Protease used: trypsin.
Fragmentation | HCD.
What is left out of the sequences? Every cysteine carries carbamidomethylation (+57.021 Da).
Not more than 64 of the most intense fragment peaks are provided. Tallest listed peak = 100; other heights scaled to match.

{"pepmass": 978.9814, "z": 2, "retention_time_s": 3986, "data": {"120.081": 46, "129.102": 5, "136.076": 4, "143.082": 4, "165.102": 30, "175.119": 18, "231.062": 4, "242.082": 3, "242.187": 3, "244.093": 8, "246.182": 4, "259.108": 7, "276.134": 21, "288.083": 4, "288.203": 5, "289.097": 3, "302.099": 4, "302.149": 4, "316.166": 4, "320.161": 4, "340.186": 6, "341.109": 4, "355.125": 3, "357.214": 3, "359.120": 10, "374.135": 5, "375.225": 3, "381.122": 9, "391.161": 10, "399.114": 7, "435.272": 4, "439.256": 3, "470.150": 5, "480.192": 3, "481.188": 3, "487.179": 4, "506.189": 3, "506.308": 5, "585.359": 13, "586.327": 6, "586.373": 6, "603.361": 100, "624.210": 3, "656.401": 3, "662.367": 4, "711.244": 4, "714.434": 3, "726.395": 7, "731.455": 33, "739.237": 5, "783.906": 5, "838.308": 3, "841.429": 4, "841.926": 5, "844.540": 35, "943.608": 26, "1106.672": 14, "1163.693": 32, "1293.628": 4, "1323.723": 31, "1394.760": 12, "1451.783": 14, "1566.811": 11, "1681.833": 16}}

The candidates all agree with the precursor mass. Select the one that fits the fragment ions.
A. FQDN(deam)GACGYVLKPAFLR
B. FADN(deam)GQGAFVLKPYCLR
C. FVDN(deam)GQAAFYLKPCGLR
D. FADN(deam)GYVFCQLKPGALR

Choice A, FQDN(deam)GACGYVLKPAFLR. Matched b and y ions: 22 for A, 7 for B, 2 for C and 5 for D.

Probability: 99%
Peak annotations: 603.361: y5; 120.081: immonium F; 844.540: y7; 731.455: y6; 1163.693: y10; 1323.723: y11; 943.608: y8; 276.134: b2; 175.119: y1; 1681.833: y15; 1451.783: y13; 1106.672: y9; 1394.760: y12; 1566.811: y14; 359.120: int(QDN(deam)); 391.161: b3; 381.122: int(CGY); 244.093: int(QD); 726.395: y13^2; 259.108: b2-17; 374.135: b3-17; 288.203: y2; 506.308: y4; 783.906: y14^2; 841.926: y15^2 iso1; 316.166: int(PAF); 662.367: y11^2; 320.161: int(GYV); 841.429: y15^2; 136.076: immonium Y; 288.083: int(DN(deam)G); 435.272: y3; 231.062: int(DN(deam)); 714.434: y6-17; 506.189: b4; 289.097: int(GAC); 480.192: int(CGYV); 242.187: int(LK)